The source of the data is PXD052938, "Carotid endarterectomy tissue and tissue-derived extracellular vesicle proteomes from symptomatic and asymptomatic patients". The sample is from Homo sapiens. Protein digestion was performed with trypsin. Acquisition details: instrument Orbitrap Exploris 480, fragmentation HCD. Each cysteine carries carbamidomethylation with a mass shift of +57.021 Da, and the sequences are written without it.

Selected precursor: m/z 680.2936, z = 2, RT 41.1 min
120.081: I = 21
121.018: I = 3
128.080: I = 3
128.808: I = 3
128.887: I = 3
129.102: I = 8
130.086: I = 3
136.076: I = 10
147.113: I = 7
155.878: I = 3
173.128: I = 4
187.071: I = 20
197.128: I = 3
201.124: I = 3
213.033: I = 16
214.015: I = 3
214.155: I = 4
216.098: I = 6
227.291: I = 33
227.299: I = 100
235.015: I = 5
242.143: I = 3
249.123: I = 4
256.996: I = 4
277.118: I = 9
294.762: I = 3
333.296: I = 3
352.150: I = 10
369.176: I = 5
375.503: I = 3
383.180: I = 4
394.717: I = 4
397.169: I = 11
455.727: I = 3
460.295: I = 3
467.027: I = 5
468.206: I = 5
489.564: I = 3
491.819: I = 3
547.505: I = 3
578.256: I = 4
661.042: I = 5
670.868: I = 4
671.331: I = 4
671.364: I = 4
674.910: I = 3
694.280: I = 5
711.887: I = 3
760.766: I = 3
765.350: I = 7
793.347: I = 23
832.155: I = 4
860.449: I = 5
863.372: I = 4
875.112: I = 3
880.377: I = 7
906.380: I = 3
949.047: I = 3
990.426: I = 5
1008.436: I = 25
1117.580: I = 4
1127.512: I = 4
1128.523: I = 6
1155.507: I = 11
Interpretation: DSGRDYVSQFEG
Confidence: fairly confident
Next best: none
Chemical formula: C57H82N16O23
Monoisotopic mass: 1358.5739 Da
Share of listed intensity explained: 30%
Backbone bonds with an ion: 5 of 11
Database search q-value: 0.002
Protein: Apolipoprotein A-I (APOA1, P02647)
Position in protein: 48-59
Organism: Homo sapiens
Specificity: one end was not made by the enzyme
Fragment annotation:
120.081: I = 21 "imm F"
121.018: I = 3 "unknown"
128.080: I = 3 "unknown"
128.808: I = 3 "unknown"
128.887: I = 3 "unknown"
129.102: I = 8 "unknown"
130.086: I = 3 "unknown"
136.076: I = 10 "imm Y"
147.113: I = 7 "unknown"
155.878: I = 3 "unknown"
173.128: I = 4 "unknown"
187.071: I = 20 "y_2-H2O"
197.128: I = 3 "unknown"
201.124: I = 3 "unknown"
213.033: I = 16 "unknown"
214.015: I = 3 "unknown"
214.155: I = 4 "unknown"
216.098: I = 6 "unknown"
227.291: I = 33 "unknown"
227.299: I = 100 "unknown"
235.015: I = 5 "unknown"
242.143: I = 3 "unknown"
249.123: I = 4 "unknown"
256.996: I = 4 "unknown"
277.118: I = 9 "unknown"
294.762: I = 3 "unknown"
333.296: I = 3 "unknown"
352.150: I = 10 "y_3"
369.176: I = 5 "unknown"
375.503: I = 3 "unknown"
383.180: I = 4 "unknown"
394.717: I = 4 "unknown"
397.169: I = 11 "unknown"
455.727: I = 3 "unknown"
460.295: I = 3 "unknown"
467.027: I = 5 "unknown"
468.206: I = 5 "unknown"
489.564: I = 3 "unknown"
491.819: I = 3 "unknown"
547.505: I = 3 "unknown"
578.256: I = 4 "b_10²⁺"
661.042: I = 5 "unknown"
670.868: I = 4 "unknown"
671.331: I = 4 "unknown"
671.364: I = 4 "unknown"
674.910: I = 3 "unknown"
694.280: I = 5 "b_6"
711.887: I = 3 "unknown"
760.766: I = 3 "unknown"
765.350: I = 7 "a_7"
793.347: I = 23 "b_7"
832.155: I = 4 "unknown"
860.449: I = 5 "unknown"
863.372: I = 4 "unknown"
875.112: I = 3 "unknown"
880.377: I = 7 "b_8"
906.380: I = 3 "unknown"
949.047: I = 3 "unknown"
990.426: I = 5 "b_9-H2O"
1008.436: I = 25 "b_9"
1117.580: I = 4 "unknown"
1127.512: I = 4 "a_10"
1128.523: I = 6 "unknown"
1155.507: I = 11 "b_10"